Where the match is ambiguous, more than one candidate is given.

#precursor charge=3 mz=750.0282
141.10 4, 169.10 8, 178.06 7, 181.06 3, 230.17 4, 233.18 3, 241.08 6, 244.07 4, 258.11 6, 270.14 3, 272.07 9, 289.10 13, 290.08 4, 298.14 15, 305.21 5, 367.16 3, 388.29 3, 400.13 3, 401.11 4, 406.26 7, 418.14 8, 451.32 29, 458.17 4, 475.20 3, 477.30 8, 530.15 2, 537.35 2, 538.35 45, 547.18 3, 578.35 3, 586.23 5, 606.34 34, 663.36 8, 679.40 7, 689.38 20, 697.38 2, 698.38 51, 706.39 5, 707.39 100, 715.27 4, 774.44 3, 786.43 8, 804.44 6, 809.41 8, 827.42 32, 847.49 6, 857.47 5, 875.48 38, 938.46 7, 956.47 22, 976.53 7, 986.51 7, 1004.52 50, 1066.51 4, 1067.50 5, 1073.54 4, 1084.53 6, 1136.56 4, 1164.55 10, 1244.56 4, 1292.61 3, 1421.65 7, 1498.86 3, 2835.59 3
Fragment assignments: 451.32 [y1+ +K[TMTpro]], 538.35 [y2+ +S], 698.38 [y3+ +C[Carbamidomethyl]], 827.42 [y4+ +E], 956.47 [y5+ +E], 1084.53 [y6+ +Q], 1244.56 [y7+ +C[Carbamidomethyl]], 406.26 [b1+ +[TMTpro]-T], 477.30 [b2+ +A], 606.34 [b3+ +E], 707.39 [b4+ +T], 804.44 [b5+ +P], 875.48 [b6+ +A], 1004.52 [b7+ +E], 1164.55 [b8+ +C[Carbamidomethyl]], 1292.61 [b9+ +Q], 1421.65 [b10+ +E], 809.41 [y4-H2O+], 938.46 [y5-H2O+], 1066.51 [y6-H2O+], 1067.50 [y6-NH3+], 689.38 [b4-H2O+], 786.43 [b5-H2O+], 857.47 [b6-H2O+], 986.51 [b7-H2O+], 578.35 [a3+], 679.40 [a4+], 847.49 [a6+], 976.53 [a7+], 1136.56 [a8+], 141.10 [PA-CO internal], 169.10 [PA internal], 258.11 [QE internal], 270.14 [TPA internal], 272.07 [EC[Carbamidomethyl]-H2O internal], 289.10 [C[Carbamidomethyl]Q internal], 290.08 [EC[Carbamidomethyl] internal], 298.14 [PAE internal], 400.13 [EC[Carbamidomethyl]Q-H2O internal], 418.14 [EC[Carbamidomethyl]Q internal], 458.17 [PAEC[Carbamidomethyl] internal], 547.18 [EC[Carbamidomethyl]QE internal], 586.23 [PAEC[Carbamidomethyl]Q internal], 715.27 [PAEC[Carbamidomethyl]QE internal], 305.21 [whole tag]
Likeliest peptide: [TMTpro]-TAETPAEC[Carbamidomethyl]QEEC[Carbamidomethyl]SK[TMTpro]
Probability correct: 99%
Competing matches: none
Intensity explained: 90% | Backbone bonds with an ion: 13 of 13 | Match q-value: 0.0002 | Neutral mass: 2247.063 Da | Order taken from the database: none

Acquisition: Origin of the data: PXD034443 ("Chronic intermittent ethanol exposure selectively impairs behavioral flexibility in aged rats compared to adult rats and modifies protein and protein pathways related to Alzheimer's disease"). Species of origin: Rattus norvegicus. Sample conditions: material: hippocampus; time: aged (70 weeks old at start); tmt mix: ethanol gavage and water gavage rats; fraction: 9. Protein cleavage by trypsin. Analysis was carried out on Q Exactive HF.